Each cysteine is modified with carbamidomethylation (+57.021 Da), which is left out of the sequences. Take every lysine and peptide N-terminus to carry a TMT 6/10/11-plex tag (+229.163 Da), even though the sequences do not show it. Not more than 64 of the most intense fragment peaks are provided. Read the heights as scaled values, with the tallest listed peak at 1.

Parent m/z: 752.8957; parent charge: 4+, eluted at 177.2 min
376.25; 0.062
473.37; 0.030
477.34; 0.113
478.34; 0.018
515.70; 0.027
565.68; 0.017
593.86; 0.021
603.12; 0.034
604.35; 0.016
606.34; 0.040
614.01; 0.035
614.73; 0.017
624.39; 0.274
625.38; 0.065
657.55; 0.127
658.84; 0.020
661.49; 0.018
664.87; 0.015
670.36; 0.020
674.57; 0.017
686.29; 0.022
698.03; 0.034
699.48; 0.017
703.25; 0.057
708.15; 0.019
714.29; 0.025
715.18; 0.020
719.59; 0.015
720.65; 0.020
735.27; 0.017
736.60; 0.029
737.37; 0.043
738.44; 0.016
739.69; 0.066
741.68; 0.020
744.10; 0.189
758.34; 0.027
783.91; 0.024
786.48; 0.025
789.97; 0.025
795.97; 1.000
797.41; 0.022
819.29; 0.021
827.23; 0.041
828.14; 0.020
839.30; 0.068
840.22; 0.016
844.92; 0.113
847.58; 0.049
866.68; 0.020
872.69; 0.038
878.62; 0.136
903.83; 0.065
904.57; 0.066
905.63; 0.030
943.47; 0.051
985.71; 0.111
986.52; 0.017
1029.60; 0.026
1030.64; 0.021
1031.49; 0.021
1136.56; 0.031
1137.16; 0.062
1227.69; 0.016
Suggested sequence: DGEEPAKEYTDIYSTNIFTK (secure, 99%)
Modified residues: only the fixed ones; Elemental formula: C127[13C]12H213N26[15N]3O44; Calculated monoisotopic mass: 3007.5635 Da; Backbone bonds with an ion: 7 of 19; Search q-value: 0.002; Protein's organism: Rattus norvegicus; Neutral mass: 3007.554 Da; Residues whose order the peaks leave open: D1-T10, I12-Y13, S14-N16
Identified fragments: {"795.97": "b17(3+)", "624.39": "y3", "657.55": "b8(2+) or b13(3+)", "477.34": "y2", "985.71": "b13(2+)", "625.38": "y3 M+1", "376.25": "y1", "847.58": "b11(2+)", "737.37": "y4", "606.34": "y3-H2O", "1136.56": "b16(2+)", "789.97": "b10(2+)", "478.34": "y2 M+1", "738.44": "y4 M+1"}

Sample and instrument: The sample was taken from Rattus norvegicus. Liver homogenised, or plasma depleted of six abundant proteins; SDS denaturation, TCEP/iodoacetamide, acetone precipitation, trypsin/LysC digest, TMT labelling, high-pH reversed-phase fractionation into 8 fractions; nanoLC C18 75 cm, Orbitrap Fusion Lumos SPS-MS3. The protease used was trypsin. Run on Orbitrap Fusion Lumos, fragmented with CID. Expect fragment mass errors of up to 0.5 m/z.